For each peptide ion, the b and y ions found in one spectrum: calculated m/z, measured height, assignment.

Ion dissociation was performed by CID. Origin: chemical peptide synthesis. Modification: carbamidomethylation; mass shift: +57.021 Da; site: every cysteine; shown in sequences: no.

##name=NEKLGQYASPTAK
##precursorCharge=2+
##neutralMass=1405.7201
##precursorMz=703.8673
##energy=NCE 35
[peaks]
244.093   40 b2
287.663   10 y6^2+
335.680   20 b6^2+
372.188   70 b3
416.250   160 y4
417.211   30 b7^2+
485.272   330 b4
503.282   190 y5
542.293   50 b5
544.772   40 b10^2+
574.320   160 y6
582.325   619 y11^2+
595.296   20 b11^2+
630.815   10 b12^2+
646.846   110 y12^2+
670.352   100 b6
737.383   250 y7
833.415   60 b7
865.441   90 y8
904.452   130 b8
922.463   999 y9
991.484   110 b9
1035.547   599 y10
1163.642   80 y11
1189.585   20 b11
1260.622   50 b12
//

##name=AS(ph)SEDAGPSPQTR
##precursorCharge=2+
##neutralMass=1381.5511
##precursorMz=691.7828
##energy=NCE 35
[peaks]
276.167   60 y2
455.117   40 b4
464.728   20 y9^2+
501.278   509 y4
570.144   110 b5
572.765   50 y11^2+
588.310   40 y5
641.181   90 b6
656.264   30 y12^2+
685.363   300 y6
698.203   10 b7
742.384   999 y7
795.256   20 b8
813.421   290 y8
882.288   100 b9
928.448   100 y9
1057.491   20 y10
1107.399   30 b11
1144.523   20 y11
1208.447   10 b12
//

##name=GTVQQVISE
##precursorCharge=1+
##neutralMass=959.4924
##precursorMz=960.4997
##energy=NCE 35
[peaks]
386.203   20 b4
514.262   80 b5
575.304   80 y5
613.330   440 b6
703.362   80 y6
726.414   999 b7
802.430   20 y7
813.446   460 b8
//